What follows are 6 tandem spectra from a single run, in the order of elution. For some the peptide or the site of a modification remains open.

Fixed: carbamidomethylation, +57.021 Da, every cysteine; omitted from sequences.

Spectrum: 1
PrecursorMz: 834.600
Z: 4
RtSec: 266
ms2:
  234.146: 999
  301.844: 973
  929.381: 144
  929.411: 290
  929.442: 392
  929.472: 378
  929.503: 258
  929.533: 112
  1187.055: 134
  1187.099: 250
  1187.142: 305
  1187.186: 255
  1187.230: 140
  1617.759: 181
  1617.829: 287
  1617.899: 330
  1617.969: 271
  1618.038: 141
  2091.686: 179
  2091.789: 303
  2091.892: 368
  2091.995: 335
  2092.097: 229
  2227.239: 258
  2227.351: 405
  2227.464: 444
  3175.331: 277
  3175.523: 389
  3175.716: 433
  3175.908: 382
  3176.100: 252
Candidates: unassigned

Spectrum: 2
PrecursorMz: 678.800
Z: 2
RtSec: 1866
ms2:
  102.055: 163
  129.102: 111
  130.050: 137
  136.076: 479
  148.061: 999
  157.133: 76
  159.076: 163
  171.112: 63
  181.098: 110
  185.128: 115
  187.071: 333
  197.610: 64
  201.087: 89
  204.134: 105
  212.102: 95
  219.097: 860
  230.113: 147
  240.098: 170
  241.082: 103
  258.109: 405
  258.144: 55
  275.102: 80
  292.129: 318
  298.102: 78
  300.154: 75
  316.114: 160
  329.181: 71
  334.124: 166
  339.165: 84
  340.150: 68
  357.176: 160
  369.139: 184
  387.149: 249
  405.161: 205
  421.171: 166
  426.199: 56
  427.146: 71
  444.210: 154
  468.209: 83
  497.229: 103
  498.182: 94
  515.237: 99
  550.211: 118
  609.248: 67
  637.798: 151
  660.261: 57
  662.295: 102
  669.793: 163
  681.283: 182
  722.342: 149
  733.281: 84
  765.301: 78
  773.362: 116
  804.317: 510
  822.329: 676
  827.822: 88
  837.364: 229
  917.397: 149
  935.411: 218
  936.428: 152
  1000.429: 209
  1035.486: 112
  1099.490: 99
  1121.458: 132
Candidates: not identified

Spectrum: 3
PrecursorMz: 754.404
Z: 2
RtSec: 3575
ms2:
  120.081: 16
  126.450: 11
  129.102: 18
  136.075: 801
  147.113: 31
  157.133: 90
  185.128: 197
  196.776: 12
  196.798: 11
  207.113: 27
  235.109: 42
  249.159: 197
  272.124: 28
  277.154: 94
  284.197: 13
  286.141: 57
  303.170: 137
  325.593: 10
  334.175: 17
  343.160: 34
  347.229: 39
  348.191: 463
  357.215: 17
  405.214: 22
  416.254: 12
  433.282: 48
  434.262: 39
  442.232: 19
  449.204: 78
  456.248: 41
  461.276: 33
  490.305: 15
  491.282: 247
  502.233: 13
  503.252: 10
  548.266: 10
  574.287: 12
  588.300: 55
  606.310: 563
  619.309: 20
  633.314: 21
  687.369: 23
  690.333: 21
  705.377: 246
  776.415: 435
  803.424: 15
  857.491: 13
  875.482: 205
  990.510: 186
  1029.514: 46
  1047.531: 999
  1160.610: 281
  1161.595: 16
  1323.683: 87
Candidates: no reliable match

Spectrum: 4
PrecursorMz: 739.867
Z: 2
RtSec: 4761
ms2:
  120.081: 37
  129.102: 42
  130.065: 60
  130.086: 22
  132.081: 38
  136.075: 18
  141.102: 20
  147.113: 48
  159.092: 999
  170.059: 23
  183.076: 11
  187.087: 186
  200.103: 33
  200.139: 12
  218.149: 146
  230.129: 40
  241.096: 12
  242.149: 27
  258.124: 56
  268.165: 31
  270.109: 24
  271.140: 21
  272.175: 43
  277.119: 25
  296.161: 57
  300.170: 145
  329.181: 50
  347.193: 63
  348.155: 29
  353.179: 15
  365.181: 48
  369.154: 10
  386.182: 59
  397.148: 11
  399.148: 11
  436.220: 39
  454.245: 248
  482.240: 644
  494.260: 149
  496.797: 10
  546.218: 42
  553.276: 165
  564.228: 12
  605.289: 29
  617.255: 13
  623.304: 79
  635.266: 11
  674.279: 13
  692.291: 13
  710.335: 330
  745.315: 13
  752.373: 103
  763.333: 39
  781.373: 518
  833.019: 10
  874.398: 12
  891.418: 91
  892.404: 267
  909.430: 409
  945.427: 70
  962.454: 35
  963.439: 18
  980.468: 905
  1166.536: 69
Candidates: no peptide assigned

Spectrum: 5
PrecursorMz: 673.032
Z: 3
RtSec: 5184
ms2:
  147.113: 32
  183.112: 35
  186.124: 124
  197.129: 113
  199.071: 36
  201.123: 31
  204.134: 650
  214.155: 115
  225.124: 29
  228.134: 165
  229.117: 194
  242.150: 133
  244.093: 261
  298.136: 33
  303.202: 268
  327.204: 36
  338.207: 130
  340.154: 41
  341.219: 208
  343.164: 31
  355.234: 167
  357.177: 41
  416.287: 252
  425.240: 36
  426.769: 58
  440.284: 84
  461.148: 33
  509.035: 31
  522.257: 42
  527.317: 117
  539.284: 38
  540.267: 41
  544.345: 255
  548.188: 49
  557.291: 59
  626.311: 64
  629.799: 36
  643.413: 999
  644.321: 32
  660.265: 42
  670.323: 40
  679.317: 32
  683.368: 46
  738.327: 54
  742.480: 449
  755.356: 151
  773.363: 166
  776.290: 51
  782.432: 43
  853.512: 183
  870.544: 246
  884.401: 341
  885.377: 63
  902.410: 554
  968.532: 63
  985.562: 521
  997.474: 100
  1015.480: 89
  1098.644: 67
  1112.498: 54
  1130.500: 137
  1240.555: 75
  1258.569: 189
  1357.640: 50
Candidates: unknown

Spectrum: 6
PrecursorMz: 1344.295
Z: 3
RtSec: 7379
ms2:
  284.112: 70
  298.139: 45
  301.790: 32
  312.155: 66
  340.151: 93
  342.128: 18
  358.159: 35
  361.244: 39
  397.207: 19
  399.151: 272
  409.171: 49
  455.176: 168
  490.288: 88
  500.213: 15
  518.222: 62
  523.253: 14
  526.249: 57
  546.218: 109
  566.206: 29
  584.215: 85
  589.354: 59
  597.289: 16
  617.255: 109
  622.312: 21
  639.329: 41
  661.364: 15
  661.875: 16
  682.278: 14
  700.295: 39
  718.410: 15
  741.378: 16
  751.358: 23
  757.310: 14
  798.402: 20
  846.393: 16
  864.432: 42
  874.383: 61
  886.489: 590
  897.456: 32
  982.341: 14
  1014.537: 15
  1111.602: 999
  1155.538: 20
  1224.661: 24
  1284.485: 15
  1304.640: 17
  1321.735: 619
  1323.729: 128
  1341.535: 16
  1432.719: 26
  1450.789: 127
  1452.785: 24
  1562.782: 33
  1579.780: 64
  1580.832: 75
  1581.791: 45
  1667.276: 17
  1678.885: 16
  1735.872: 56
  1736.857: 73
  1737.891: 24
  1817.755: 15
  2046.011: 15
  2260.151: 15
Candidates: no reliable match

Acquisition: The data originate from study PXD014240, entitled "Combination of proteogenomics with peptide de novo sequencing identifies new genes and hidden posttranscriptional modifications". Taxonomy: Sordaria macrospora. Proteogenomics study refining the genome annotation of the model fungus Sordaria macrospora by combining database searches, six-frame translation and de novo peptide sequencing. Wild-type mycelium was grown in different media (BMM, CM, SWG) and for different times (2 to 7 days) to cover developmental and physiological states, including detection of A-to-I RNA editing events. Conditions of this sample: strain: R19027 (wild type); genotype: wild type; genome: PRJNA391581; material: mycelium; time: 7 days; medium: BMM liquid medium; method: trypsin digestion, pH 8. Proteins were cut into peptides with trypsin.